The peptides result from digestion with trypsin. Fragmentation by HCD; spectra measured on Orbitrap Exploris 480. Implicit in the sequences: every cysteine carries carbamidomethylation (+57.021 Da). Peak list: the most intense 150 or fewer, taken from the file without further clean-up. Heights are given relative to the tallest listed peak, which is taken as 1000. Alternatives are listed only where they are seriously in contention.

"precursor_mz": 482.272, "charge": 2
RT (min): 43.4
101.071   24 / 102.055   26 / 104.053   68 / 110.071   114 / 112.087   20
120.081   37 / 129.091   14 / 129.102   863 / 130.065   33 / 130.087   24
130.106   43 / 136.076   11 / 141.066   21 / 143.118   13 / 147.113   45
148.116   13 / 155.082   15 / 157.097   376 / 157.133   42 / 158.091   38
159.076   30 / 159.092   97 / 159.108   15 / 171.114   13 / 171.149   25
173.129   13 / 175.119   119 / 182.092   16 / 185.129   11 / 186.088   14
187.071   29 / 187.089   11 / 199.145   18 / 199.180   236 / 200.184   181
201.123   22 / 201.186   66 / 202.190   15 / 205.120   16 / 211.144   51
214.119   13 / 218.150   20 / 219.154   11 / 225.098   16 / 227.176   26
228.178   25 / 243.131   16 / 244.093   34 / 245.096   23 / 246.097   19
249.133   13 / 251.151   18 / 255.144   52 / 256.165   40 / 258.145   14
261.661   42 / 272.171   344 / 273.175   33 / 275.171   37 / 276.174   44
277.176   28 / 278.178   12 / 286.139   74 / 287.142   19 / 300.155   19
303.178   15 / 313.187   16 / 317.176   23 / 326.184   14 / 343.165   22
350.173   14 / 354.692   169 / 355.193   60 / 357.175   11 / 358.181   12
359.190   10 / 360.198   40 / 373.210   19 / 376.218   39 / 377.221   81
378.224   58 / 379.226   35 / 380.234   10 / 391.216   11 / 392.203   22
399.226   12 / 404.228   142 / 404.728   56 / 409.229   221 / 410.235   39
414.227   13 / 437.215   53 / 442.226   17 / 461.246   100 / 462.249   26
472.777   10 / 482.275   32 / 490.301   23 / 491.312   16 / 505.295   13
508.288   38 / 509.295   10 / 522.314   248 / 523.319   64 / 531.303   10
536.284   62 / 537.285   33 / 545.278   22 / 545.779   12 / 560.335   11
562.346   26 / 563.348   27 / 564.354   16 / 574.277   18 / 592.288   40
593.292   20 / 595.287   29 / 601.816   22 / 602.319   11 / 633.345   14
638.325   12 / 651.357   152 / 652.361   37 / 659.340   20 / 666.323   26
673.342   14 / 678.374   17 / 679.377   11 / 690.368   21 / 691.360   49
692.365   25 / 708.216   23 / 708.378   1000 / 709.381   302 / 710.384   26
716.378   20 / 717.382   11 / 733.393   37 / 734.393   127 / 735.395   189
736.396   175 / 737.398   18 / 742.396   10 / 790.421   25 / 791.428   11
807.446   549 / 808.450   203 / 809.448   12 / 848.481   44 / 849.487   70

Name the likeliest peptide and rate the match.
{"GVVGELHPR": "99%"}

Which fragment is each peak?
Imm-E: 102.055
Imm-H: 110.071
Imm-R-NH3: 112.087
a2: 129.102
a2 isotope: 130.106
b2: 157.097
y1-NH3: 158.091
internal-GE-CO: 159.076
internal-VV-CO: 171.149
y1: 175.119
internal-GE: 187.071
internal-VV: 199.145
internal-LH: 251.151
y2-NH3: 255.144
b3: 256.165
y4 2+: 261.661
y2: 272.171
y2 isotope: 273.175
internal-VGE: 286.139
internal-VGE isotope: 287.142
internal-GEL: 300.155
b4: 313.187
y5-H2O 2+: 317.176
y5 2+: 326.184
y6 2+: 354.692
y6 2+ isotope: 355.193
y3-NH3: 392.203
internal-VGEL: 399.226
y7 2+: 404.228
y7 2+ isotope: 404.728
y3: 409.229
y3 isotope: 410.235
internal-GELH: 437.215
b5: 442.226
precursor 2+: 482.275
y4: 522.314
y4 isotope: 523.319
y5-H2O: 633.345
y5: 651.357
y5 isotope: 652.361
y6-H2O: 690.368
y6: 708.378
y6 isotope: 709.381
y6 2nd isotope: 710.384
y7-NH3: 790.421
y7-NH3 isotope: 791.428
y7: 807.446
y7 isotope: 808.450
y7 2nd isotope: 809.448

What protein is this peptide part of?
Phenylalanine--tRNA ligase beta subunit (pheT, Q1LP75), residues 671 to 679.

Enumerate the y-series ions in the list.
y1, y2, y3, y4, y5, y6 and y7.

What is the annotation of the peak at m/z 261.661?
For m/z 261.661, the assignment is y4 2+: the last 4 residues (LHPR), charge 2+.